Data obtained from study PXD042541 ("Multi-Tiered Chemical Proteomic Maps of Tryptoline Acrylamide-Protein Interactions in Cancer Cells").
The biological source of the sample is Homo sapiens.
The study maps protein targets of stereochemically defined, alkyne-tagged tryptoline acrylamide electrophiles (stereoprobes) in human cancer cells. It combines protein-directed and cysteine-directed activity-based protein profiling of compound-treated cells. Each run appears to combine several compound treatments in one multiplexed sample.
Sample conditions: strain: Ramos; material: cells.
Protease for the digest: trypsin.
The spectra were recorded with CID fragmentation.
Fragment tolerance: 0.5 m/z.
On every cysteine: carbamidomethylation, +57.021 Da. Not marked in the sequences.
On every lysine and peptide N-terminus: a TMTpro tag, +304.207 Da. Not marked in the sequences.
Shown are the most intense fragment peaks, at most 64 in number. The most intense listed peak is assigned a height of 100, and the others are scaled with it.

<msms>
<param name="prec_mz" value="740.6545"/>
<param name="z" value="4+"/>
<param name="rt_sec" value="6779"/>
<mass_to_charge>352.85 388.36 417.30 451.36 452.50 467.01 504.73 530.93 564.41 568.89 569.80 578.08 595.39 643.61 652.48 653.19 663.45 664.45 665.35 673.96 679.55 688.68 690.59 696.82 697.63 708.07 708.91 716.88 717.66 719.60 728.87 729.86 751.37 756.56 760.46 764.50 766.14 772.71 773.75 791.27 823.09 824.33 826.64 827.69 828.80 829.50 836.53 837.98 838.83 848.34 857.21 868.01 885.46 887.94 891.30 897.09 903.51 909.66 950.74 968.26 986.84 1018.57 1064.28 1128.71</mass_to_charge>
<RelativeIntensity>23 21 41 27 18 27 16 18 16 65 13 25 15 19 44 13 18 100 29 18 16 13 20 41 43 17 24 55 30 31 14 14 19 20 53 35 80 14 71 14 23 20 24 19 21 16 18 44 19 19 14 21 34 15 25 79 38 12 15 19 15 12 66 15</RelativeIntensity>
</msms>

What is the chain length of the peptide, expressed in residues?
19 residues.

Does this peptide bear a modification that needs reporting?
Negative.

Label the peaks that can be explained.
y3++: 352.85
y4++: 417.30
y5++: 467.01
y6++: 530.93
y7++: 595.39
y8++: 652.48
b3: 664.45
b3 13C: 665.35
b9++ or y9-H2O++: 708.07
y9++: 716.88
b10++: 764.50
y16+++: 766.14
y10++: 773.75
y11++: 837.98
y18+++: 848.34
y12++: 903.51
b13++: 950.74
y13++: 968.26
y14++: 1018.57
b15++: 1064.28
b16++: 1128.71

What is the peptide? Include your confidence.
LFVPYTEMEIENEQVEKPR (99%)